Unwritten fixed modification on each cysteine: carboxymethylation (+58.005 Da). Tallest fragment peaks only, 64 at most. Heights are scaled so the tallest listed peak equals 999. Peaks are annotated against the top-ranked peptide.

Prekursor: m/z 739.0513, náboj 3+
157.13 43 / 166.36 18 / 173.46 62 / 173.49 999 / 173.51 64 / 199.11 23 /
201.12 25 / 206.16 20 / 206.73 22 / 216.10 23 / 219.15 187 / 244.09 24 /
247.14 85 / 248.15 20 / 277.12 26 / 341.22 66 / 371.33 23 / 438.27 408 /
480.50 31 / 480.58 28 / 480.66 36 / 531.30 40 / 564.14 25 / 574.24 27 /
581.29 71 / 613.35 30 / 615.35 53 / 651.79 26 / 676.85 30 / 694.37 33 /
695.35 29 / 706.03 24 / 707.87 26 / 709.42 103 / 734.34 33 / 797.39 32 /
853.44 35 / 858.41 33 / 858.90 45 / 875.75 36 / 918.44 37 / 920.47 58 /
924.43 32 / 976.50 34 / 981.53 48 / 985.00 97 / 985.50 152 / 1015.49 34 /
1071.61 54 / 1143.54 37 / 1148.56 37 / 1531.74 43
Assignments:
ion	m/z
y3	341.22
y4	438.27
y7	709.42
y17(2+)	920.47
y18(2+)	985.00
y19(3+)	706.03
b2	247.14
b7	734.34
b14(2+)	797.39
y18-NH3(2+)	976.50
a2	219.15
y18(2+) iso1	985.50
Call: VFEGDSVKLECQISAIPPPK (highly likely)
PTMs: only the fixed ones | Chemical formula: C99H159N23O32S | Precursor mass error: +3.5 ppm | Bond coverage: 8 of 19 | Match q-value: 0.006 | Precursor neutral mass: 2214.132 Da

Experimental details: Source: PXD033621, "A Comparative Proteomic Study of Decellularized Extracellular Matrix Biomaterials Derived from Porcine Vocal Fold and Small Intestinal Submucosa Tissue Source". Taxon: Sus scrofa. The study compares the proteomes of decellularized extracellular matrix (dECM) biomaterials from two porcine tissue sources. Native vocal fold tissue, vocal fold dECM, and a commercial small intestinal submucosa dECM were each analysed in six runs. Experimental condition: material: vocal fold; treatment: decellularized. The sample was digested using trypsin. Instrument | Orbitrap Fusion.